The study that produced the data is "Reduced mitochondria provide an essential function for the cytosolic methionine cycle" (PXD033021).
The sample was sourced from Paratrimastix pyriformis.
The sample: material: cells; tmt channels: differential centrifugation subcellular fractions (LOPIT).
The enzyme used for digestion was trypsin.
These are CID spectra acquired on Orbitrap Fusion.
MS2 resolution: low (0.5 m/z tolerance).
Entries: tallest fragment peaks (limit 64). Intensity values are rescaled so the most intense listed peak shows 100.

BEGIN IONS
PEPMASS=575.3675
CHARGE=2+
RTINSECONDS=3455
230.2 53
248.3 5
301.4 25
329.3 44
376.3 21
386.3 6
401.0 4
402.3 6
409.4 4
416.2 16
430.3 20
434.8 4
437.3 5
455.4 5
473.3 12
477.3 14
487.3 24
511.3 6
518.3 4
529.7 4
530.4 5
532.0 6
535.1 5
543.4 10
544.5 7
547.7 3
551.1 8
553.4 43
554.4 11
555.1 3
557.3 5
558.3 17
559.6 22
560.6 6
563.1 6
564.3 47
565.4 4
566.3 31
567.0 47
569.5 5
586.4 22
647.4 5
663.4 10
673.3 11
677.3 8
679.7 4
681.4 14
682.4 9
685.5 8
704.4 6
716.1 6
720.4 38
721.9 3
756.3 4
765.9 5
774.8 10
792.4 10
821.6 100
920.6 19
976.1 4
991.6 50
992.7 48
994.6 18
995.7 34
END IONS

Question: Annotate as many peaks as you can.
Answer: [(301.4, "a1"), (329.3, "b1"), (376.3, "y1"), (402.3, "a2"), (430.3, "b2"), (477.3, "y2"), (487.3, "b3"), (558.3, "a4"), (564.3, "y3"), (565.4, "y3 isotope"), (566.3, "prec-H2O++"), (586.4, "b4"), (663.4, "y4"), (673.3, "b5"), (720.4, "y5"), (821.6, "y6")]

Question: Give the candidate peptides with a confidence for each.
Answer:
1. [+229.1629]-VTGVSTK[+229.1629] (0.99)

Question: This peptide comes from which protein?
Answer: Phytoene desaturase (PAPYR_2440, A0ABQ8UQD9), residues 273 to 279.

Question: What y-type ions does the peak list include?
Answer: y1, y2, y3, y4, y5 and y6.

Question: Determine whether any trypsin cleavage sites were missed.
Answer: None present.